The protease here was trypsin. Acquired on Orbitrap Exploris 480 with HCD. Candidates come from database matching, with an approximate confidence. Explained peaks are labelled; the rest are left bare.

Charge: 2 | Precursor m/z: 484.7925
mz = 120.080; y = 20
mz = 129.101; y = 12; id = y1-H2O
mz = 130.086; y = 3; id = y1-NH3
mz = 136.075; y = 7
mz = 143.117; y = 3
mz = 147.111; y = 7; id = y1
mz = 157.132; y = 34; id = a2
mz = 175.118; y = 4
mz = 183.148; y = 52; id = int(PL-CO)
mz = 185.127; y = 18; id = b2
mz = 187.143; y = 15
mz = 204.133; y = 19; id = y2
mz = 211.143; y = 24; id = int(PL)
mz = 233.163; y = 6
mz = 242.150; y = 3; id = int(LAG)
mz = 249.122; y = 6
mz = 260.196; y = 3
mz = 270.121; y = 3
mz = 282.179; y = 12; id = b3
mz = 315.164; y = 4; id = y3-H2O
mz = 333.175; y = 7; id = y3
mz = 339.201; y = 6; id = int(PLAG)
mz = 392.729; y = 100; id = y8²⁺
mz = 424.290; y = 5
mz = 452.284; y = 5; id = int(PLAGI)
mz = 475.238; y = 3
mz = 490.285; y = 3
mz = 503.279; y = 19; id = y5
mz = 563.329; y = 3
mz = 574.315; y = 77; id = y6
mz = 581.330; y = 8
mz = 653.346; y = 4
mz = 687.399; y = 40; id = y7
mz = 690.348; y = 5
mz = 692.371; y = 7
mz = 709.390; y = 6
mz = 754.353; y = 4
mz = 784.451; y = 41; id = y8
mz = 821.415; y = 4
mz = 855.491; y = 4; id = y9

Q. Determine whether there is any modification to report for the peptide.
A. No modifications to list.

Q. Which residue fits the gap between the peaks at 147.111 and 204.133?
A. The residue matching the gap of 57.022 is glycine (G), residue mass 57.021.

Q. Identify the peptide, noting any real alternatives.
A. LAPLAGIEGK
Probability correct: 99%

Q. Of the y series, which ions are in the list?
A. y1, y2, y3, y5, y6, y7, y8 and y9.

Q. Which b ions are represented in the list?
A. b2 and b3.